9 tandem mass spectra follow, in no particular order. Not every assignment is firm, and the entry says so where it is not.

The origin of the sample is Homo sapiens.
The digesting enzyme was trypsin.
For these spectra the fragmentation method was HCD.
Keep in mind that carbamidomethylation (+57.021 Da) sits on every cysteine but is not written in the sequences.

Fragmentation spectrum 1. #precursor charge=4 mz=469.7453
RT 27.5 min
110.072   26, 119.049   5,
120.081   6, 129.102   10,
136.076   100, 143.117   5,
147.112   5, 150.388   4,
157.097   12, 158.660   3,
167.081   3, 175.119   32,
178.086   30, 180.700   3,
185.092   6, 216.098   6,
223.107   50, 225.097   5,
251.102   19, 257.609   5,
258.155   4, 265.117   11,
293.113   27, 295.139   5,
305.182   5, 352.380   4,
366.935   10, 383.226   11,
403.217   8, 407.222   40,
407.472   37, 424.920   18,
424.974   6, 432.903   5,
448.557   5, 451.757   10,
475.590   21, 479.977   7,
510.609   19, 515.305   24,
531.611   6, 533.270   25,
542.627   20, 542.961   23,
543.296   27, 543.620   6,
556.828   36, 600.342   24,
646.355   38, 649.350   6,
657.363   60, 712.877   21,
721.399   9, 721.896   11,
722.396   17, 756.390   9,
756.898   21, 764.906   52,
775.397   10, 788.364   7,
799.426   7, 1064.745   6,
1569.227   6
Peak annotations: immonium H (110.072) | immonium Y (136.076) | internal-SP-CO (157.097) | internal-SP-H2O (167.081) | y1 (175.119) | internal-SP (185.092) | internal-SQ (216.098) | a2 (223.107) | b2 (251.102) | y4++ (258.155) | y6++ (383.226) | y14++++ (407.222) | y14++++ 13C (407.472) | y7++ (451.757) | y4 (515.305) | y14+++ (542.627) | y14+++ 13C (542.961) | y14+++ 13C2 (543.296) | y9++ (556.828) | y10++ (600.342) | y11++ (657.363) | y12-NH3++ (712.877) | y12++ (721.399) | y12++ 13C (721.896) | y12++ 13C2 (722.396) | y13-NH3++ (756.390) | y13++ (764.906)
Ranked matches:
#1 YSPSQNSPIHHIPSRR | 0.99
Calculated mass: 1874.9500 Da
Backbone bonds with an ion: 10 of 15
Taxon: Homo sapiens
Residues whose order the peaks leave open: Y1-S2, P8-I9, H11-I12, P13-R15

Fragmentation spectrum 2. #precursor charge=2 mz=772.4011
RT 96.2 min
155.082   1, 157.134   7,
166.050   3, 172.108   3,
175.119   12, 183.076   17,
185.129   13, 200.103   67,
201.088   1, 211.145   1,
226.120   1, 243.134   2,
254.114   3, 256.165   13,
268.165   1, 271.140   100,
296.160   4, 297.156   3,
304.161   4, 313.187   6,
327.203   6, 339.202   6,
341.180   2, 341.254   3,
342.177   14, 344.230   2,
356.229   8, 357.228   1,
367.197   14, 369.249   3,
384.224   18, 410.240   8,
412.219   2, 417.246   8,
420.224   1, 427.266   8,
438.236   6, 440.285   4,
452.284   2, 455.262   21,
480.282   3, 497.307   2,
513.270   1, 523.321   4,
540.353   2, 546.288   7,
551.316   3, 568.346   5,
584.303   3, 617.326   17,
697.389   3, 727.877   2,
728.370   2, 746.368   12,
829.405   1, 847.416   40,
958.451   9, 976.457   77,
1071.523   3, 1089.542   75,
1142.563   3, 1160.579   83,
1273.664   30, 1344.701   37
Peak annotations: internal-AL-CO (157.134) | a2 (172.108) | y1 (175.119) | b2-NH3 (183.076) | internal-AL (185.129) | b2 (200.103) | internal-EA (201.088) | internal-IE (243.134) | b3-NH3 (254.114) | internal-ALA (256.165) | b3 (271.140) | y2 (304.161) | internal-QAL (313.187) | a4 (356.229) | b4-NH3 (367.197) | internal-ALAI (369.249) | b4 (384.224) | y3 (417.246) | a5 (427.266) | b5-NH3 (438.236) | b5 (455.262) | a6 (540.353) | y4 (546.288) | b6-NH3 (551.316) | b6 (568.346) | y5 (617.326) | b7 (697.389) | y13-H2O++ (727.877) | y6 (746.368) | y7-H2O (829.405) | y7 (847.416) | y8-H2O (958.451) | y8 (976.457) | y9-H2O (1071.523) | y9 (1089.542) | y10-H2O (1142.563) | y10 (1160.579) | y11 (1273.664) | y12 (1344.701)
Ranked matches:
#1 AQALAIETEAELQ[Deamidated]R | 0.99
Calculated mass: 1542.7890 Da
Backbone bonds with an ion: 12 of 13
Taxon: Homo sapiens
Residues whose order the peaks leave open: A1-Q2

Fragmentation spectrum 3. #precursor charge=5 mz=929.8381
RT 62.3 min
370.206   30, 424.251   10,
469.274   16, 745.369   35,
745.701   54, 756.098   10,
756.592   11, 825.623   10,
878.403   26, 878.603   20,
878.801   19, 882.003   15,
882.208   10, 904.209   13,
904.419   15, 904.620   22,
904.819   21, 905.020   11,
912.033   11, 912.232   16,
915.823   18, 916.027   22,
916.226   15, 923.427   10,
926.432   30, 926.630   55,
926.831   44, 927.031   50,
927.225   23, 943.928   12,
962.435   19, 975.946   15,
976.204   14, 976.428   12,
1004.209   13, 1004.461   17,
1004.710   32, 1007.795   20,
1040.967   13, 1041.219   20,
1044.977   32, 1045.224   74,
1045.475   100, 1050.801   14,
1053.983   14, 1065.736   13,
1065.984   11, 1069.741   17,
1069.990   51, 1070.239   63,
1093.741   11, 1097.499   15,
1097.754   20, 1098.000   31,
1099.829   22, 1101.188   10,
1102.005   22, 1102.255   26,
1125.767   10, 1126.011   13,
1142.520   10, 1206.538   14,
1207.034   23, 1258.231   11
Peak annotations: b4 (370.206) | b5 (469.274) | y17+++ (745.369) | y17+++ 13C (745.701) | precursor-NH3^5 (926.432) | precursor-NH3^5 13C (926.630) | precursor-NH3^5 13C2 (926.831) | precursor-NH3^5 13C3 (927.031) | y23+++ (1007.795) | y24+++ (1050.801) | y25+++ (1099.829) | y26+++ (1142.520) | b19++ (1206.538) | b19++ 13C (1207.034)
Ranked matches:
#1 AGLQVYNKCWKFEHCNFNDVTTRLRENELTYYCCKK | 0.60

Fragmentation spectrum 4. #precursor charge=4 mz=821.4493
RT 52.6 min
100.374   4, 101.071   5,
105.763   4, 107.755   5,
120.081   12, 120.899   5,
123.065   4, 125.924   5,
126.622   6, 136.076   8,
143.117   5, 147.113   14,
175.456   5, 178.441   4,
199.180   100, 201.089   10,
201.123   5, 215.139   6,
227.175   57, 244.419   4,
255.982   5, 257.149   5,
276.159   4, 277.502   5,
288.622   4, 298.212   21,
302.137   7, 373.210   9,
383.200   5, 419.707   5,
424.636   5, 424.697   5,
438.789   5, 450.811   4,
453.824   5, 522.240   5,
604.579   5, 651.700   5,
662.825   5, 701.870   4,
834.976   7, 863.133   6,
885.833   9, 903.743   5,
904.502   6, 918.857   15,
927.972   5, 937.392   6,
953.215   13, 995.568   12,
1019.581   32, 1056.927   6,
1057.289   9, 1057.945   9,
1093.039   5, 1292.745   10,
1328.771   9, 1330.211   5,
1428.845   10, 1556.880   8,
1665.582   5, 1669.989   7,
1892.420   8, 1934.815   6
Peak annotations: immonium Q (101.071) | immonium F (120.081) | y1 (147.113) | a2 (199.180) | b2 (227.175) | y2 (276.159) | b3 (298.212) | internal-AET (302.137)
Ranked matches:
#1 LLAETVAPAVRGSNPHLQTFTFTRVELGEK picked at isotope +1 | 0.60

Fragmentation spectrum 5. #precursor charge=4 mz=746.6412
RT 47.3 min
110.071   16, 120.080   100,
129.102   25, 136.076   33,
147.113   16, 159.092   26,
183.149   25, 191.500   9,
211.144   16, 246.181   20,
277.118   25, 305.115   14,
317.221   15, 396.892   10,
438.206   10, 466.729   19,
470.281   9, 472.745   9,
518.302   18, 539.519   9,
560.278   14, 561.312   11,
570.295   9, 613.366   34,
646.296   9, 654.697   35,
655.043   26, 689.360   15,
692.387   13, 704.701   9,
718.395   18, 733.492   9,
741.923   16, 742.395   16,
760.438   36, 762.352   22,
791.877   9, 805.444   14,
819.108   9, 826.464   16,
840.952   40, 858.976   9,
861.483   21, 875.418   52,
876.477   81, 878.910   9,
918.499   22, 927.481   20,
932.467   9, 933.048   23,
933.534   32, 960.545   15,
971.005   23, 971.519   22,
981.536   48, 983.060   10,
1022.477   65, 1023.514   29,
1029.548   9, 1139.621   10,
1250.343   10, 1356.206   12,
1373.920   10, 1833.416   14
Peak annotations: immonium H (110.071) | immonium F (120.080) | y1-H2O (129.102) | y1 (147.113) | internal-PI-CO (183.149) | internal-PI (211.144) | y2 (246.181) | a2 (277.118) | b2 (305.115) | b7++ (438.206) | b9++ (560.278) | y10-H2O++ (561.312) | y6 (613.366) | y18+++ (654.697) | precursor-NH3++++ (742.395) | y7 (760.438) | y14++ (805.444) | y15++ (840.952) | b7 (875.418) | y16++ (876.477) | y18++ (981.536) | b8 (1022.477) | y10 (1139.621)
Ranked matches:
#1 [Acetyl]-DFAEKELFPIAAQVDKEHLFPAAQVK | 0.90
Calculated mass: 2982.5491 Da
Backbone bonds with an ion: 12 of 25
Taxon: Homo sapiens
Residues whose order the peaks leave open: D1-F2, A3-L7, Q13-K16, E17-L19, P21-Q24

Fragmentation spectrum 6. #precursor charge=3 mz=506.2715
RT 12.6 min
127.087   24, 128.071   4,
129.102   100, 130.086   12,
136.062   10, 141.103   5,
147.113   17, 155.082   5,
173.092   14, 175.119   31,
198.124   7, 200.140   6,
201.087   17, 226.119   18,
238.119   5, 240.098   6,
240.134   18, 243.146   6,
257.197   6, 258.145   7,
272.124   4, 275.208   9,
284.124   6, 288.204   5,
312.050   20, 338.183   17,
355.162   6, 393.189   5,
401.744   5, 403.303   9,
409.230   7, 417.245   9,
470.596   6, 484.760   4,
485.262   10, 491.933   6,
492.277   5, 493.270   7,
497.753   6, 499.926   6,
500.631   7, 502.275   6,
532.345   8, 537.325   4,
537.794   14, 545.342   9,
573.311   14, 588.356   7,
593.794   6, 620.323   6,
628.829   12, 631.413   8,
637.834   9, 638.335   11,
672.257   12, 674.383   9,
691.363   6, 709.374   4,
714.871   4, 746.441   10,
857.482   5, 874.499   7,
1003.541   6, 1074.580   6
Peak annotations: y1-H2O (129.102) | y1-NH3 (130.086) | y1 (147.113) | b2-NH3 (226.119) | b2 (243.146) | y2-H2O (257.197) | internal-EAA (272.124) | y2 (275.208) | b3-NH3 (355.162) | y3 (403.303) | y8-H2O++ (493.270) | y8++ (502.275) | y4 (532.345) | y9++ (537.794) | y10++ (573.311) | y11-H2O++ (628.829) | y5 (631.413) | y11++ (637.834) | y11++ 13C (638.335) | y6 (746.441) | y7 (874.499) | y8 (1003.541) | y9 (1074.580)
Ranked matches:
#1 [Carbamyl]-AKEAAEQDVEKKK | 0.99
Calculated mass: 1515.7893 Da
Backbone bonds with an ion: 11 of 12
Taxon: Homo sapiens
Residues whose order the peaks leave open: A1-K2

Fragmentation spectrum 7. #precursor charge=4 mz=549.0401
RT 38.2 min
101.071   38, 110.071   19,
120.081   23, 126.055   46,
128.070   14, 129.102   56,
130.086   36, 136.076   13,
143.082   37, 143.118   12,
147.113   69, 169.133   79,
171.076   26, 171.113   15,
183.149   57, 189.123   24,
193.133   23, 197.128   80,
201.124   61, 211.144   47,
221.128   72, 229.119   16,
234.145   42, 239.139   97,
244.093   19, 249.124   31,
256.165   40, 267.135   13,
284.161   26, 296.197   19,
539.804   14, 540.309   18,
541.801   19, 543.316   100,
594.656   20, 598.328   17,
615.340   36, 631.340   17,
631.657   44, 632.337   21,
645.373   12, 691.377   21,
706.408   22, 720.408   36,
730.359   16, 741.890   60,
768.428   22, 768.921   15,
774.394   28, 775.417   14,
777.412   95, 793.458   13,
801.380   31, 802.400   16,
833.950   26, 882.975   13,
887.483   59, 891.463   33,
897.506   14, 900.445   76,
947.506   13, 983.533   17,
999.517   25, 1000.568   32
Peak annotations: immonium Q (101.071) | immonium H (110.071) | y1-H2O (129.102) | y1-NH3 (130.086) | a1 (143.082) | y1 (147.113) | b1 (171.076) | y2 (234.145) | a2 (256.165) | b2-NH3 (267.135) | b2 (284.161) | y9++ (541.801) | y12++ (691.377) | y13++ (741.890) | y14++ (777.412) | y15++ (833.950) | y16++ (891.463)
Ranked matches:
#1 [Acetyl]-QLQDIATLADQRRAAHESK | 0.99
Calculated mass: 2192.1298 Da
Backbone bonds with an ion: 10 of 18
Taxon: Homo sapiens
Residues whose order the peaks leave open: L8-D10, Q11-E17

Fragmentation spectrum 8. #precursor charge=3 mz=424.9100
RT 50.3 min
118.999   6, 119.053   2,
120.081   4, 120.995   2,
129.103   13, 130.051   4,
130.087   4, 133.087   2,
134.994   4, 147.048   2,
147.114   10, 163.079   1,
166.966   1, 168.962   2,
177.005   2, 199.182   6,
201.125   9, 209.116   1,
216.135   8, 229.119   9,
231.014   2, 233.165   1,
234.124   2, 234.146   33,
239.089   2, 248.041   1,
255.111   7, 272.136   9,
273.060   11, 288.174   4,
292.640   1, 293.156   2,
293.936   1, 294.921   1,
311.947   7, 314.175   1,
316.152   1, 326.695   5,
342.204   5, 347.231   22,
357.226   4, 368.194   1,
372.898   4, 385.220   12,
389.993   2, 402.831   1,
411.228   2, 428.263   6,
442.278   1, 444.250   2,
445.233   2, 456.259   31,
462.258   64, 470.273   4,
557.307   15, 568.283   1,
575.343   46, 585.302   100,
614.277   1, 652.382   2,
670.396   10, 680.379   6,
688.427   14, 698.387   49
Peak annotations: y1-H2O (129.103) | y1-NH3 (130.087) | y1 (147.114) | internal-LS (201.125) | y2-H2O (216.135) | internal-LD (229.119) | y2 (234.146) | b2-NH3 (255.111) | b2 (272.136) | y5++ (288.174) | b5++ (293.156) | internal-LAE (314.175) | internal-DLS (316.152) | internal-LLD (342.204) | y3 (347.231) | a3 (357.226) | b3-NH3 (368.194) | b3 (385.220) | a4 (428.263) | y4-H2O (444.250) | y4-NH3 (445.233) | b4 (456.259) | y4 (462.258) | internal-RLAE (470.273) | a5 (557.307) | y5 (575.343) | b5 (585.302) | a6 (670.396) | b6-H2O (680.379) | y6 (688.427) | b6 (698.387)
Ranked matches:
#1 DRLAELLDLSK | 0.90
Calculated mass: 1271.7085 Da
Backbone bonds with an ion: 9 of 10
Taxon: Homo sapiens
Residues whose order the peaks leave open: D1-R2

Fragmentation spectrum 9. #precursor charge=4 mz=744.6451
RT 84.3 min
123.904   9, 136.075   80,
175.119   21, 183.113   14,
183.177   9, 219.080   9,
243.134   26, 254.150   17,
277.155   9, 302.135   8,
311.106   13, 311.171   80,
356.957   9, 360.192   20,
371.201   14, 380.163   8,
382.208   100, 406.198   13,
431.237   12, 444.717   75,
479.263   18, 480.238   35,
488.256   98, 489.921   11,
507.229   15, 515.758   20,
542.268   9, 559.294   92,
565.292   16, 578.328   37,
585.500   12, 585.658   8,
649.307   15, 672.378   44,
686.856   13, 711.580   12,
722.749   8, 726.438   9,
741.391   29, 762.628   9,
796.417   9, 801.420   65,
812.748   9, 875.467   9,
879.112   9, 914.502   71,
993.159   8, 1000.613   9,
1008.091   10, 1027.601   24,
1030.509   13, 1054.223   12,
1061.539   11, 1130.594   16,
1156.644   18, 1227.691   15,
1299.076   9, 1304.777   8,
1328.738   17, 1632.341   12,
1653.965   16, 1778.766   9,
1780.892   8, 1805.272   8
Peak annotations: immonium Y (136.075) | y1 (175.119) | internal-TAE (302.135) | internal-PVY (360.192) | internal-LEY (406.198) | y4 (431.237) | y5 (488.256) | y6-NH3 (542.268) | y6 (559.294) | y7 (672.378) | y8 (801.420) | y9 (914.502) | y10 (1027.601) | b11 (1030.509) | y11 (1156.644) | y12 (1227.691) | y13 (1328.738)
Ranked matches:
#1 [Acetyl]-VGAGAPVYMAAVLEYLTAEILELAGNAAR | 0.90
Calculated mass: 2974.5474 Da
Backbone bonds with an ion: 12 of 28
Residues whose order the peaks leave open: V1-A11, V12-L16, N26-A28